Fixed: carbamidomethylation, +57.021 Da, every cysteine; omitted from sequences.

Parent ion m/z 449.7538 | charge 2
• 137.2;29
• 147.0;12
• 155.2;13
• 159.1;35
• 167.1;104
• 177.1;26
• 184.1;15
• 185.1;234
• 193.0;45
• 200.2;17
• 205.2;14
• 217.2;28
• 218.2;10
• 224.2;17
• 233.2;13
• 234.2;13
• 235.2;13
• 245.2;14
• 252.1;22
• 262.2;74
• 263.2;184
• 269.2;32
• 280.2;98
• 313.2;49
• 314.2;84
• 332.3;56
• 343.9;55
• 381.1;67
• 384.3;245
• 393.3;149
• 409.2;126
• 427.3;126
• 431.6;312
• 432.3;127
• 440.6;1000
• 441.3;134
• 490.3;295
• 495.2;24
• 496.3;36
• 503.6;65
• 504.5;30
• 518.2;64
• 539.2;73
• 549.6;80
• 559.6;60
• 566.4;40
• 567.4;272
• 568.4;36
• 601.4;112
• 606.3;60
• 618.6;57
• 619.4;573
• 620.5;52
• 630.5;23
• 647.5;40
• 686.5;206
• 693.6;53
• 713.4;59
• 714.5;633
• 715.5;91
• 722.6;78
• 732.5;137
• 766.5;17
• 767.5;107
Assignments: y1-H2O 167.1, y1 185.1, b2-H2O 262.2, b2-NH3 263.2, b2 280.2, y2-H2O 314.2, y2 332.3, y6-H2O 2+ 384.3, y6 2+ 393.3, b3 409.2, precursor-H2O 2+ 440.6, y4 490.3, b4 496.3, b5 567.4, b5 isotope 568.4, y5-H2O 601.4, y5 619.4, y5 isotope 620.5, b6 714.5, b6 isotope 715.5, y6-H2O 767.5
Suggested sequence: LR[Label:13C(6)15N(4)]ESAFR[Label:13C(6)15N(4)]
Reliability: 99%
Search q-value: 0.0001
Source protein: Oligopeptidase F (NWMN_0870, A0A0H3KBV6)
Species: Staphylococcus aureus
Measured neutral mass: 897.493 Da

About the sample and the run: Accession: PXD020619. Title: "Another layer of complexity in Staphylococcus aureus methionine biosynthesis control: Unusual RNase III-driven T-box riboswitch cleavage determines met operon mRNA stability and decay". Sample species: Staphylococcus aureus subsp. aureus str. Newman. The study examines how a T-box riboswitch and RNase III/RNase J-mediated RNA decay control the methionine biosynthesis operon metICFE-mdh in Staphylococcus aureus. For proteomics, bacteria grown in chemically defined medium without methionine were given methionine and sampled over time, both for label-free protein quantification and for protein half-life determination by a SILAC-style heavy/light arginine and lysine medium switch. The sample: strain: Newman; material: cells; medium: chemically defined medium without methionine; treatment: methionine addition after methionine deprivation; dose: 10 mM methionine. The digest was prepared with trypsin. MS2 resolution: low (0.5 m/z tolerance).